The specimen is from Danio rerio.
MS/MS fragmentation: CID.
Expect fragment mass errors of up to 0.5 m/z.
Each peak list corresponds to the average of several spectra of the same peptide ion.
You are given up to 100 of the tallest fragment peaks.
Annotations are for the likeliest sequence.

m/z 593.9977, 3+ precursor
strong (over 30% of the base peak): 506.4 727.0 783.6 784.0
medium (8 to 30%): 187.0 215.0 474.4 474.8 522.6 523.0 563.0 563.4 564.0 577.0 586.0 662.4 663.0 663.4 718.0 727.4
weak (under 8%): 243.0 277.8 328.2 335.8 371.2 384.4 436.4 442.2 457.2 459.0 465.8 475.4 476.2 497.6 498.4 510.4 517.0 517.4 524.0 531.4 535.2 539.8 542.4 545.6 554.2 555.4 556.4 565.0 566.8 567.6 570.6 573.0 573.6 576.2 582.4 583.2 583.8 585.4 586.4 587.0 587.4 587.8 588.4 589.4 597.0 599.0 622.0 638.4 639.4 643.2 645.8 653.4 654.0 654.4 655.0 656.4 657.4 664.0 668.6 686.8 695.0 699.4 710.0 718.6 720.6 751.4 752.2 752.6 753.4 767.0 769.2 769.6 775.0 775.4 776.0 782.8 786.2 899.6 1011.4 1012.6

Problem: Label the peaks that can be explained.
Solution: {"187.0": "a2", "215.0": "b2", "328.2": "b3", "457.2": "b4", "506.4": "y9++", "523.0": "y14+++", "563.0": "y10++", "585.4": "b5", "656.4": "b6", "657.4": "b6 M+1", "662.4": "y12++", "718.0": "y13-H2O++", "727.0": "y13++", "783.6": "y14++"}

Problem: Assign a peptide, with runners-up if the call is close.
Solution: TIIEQALPM[+15.9949]VNGPKPR
Est. probability: 0.99

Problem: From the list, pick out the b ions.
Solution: b2, b3, b4, b5 and b6.

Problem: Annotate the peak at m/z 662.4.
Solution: The m/z 662.4 peak is y12++, meaning the last 12 residues (QALPMVNGPKPR), charge 2+.

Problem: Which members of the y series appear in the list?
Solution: y9, y10, y12, y13 and y14.